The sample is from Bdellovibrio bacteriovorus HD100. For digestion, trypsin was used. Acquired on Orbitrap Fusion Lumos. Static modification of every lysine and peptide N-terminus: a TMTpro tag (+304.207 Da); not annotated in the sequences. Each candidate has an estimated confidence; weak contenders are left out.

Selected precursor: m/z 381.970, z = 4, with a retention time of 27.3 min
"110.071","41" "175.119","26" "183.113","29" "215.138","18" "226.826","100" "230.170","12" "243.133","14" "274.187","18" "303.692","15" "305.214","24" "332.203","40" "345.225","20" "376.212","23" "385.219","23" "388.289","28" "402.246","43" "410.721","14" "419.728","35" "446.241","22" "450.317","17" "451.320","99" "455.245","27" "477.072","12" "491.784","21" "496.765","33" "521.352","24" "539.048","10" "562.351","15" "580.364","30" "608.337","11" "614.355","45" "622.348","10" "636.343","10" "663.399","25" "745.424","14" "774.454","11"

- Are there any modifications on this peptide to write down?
  No, none to report.

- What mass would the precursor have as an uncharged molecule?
  That works out to 1523.851 Da: (m/z − 1.00728) × 4.

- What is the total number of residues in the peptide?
  Residue count: 11.

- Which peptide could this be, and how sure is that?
  TAHHSATLQVR
Match probability: 0.99

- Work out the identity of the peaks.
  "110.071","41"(immonium H) "175.119","26"(y1) "183.113","29"(?) "215.138","18"(?) "226.826","100"(?) "230.170","12"(?) "243.133","14"(?) "274.187","18"(y2) "303.692","15"(?) "305.214","24"(cleaved tag) "332.203","40"(?) "345.225","20"(?) "376.212","23"(b4++) "385.219","23"(y3-NH3) "388.289","28"(?) "402.246","43"(y3) "410.721","14"(b5-H2O++) "419.728","35"(b5++) "446.241","22"(b6-H2O++) "450.317","17"(?) "451.320","99"(?) "455.245","27"(b6++) "477.072","12"(?) "491.784","21"(?) "496.765","33"(b7-H2O++) "521.352","24"(?) "539.048","10"(?) "562.351","15"(?) "580.364","30"(?) "608.337","11"(?) "614.355","45"(b3) "622.348","10"(?) "636.343","10"(?) "663.399","25"(?) "745.424","14"(?) "774.454","11"(y7)

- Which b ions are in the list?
  b3, b4, b5 and b6.

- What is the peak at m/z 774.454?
  Identity of m/z 774.454: y7 - the last 7 residues (SATLQVR), charge 1+.